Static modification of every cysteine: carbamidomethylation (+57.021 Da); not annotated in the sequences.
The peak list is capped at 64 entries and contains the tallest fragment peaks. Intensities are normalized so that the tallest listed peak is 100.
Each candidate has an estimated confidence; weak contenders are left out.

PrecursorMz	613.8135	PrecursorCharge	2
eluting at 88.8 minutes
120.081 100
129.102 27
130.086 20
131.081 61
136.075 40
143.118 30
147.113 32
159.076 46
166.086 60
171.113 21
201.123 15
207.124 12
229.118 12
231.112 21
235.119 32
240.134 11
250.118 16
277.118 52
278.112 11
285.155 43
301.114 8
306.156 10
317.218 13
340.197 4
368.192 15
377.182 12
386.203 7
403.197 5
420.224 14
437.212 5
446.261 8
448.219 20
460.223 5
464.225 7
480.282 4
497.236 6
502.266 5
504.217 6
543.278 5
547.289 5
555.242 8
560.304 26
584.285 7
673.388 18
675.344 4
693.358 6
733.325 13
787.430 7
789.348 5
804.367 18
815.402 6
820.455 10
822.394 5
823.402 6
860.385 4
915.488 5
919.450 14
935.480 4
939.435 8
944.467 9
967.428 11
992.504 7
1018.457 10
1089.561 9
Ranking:
1. HGLEFYGYIK 0.99
Error: -0.6 ppm | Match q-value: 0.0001
Fragment matches:
  147.113 y1
  480.282 y4
  919.450 y7
  1089.561 y9
  437.212 b4
  584.285 b5
  804.367 b7
  967.428 b8
  129.102 y1-H2O
  130.086 y1-NH3
  939.435 a8
  497.236 internal-YGYI
  120.081 imm(F)
  136.075 imm(Y)
Probable co-eluting peptide: SAAPHPGDIGDFINEGLK, 3+, precursor 613.31. Ions: b2 159.076, y3 317.218, y4 446.261, b5 464.225, y5 560.304, y6 673.388, b8 733.325, y7 820.455, y8 935.480, y9 992.504, b11 1018.457

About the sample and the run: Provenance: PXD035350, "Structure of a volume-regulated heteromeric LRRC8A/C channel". The study's record names Homo sapiens and Mus musculus. The proteins underwent trypsin digestion. The peptides were measured on Orbitrap Exploris 480.